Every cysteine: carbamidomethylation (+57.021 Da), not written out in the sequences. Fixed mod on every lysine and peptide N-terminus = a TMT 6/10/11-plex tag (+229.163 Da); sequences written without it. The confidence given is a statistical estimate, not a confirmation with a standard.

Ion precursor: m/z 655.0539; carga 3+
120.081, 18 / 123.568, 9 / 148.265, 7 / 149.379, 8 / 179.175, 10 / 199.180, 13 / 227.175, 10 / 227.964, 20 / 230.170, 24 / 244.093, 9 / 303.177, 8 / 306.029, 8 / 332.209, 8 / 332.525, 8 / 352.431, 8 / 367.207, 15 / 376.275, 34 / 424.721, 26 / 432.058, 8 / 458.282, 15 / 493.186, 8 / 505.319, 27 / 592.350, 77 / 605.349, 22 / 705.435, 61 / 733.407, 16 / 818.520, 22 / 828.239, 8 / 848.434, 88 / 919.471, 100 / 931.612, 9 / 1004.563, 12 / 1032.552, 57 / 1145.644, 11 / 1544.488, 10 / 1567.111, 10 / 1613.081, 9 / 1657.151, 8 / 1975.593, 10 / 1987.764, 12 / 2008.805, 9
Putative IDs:
* VEFQDALLLLSEK | 99%
Modifications: only the fixed ones
Chemical formula: C85[13C]8H153N17[15N]2O26
Precursor error: -2.3 ppm
Intensity explained: 72%
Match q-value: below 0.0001
Fragment ions:
mz,ion
919.471,b6
848.434,b5
592.350,y3
705.435,y4
1032.552,b7
376.275,y1
505.319,y2
230.170,whole tag
605.349,b3
818.520,y5
120.081,F immonium
733.407,b4
458.282,b2
199.180,int. LL-28
1004.563,a7
1145.644,b8
227.175,int. LL
244.093,int. QD

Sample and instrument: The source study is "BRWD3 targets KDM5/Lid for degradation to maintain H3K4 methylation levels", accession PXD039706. The sample is from Drosophila melanogaster. Recorded for this sample: material: embryos; time: 18-24 h after egg laying; extract: anti-HA immunoprecipitation; mixed conditions: BRWD3-HA IP and Oregon-R control IP, 3 replicates each. Protein cleavage by trypsin. Fragmentation by HCD; spectra measured on Orbitrap Fusion.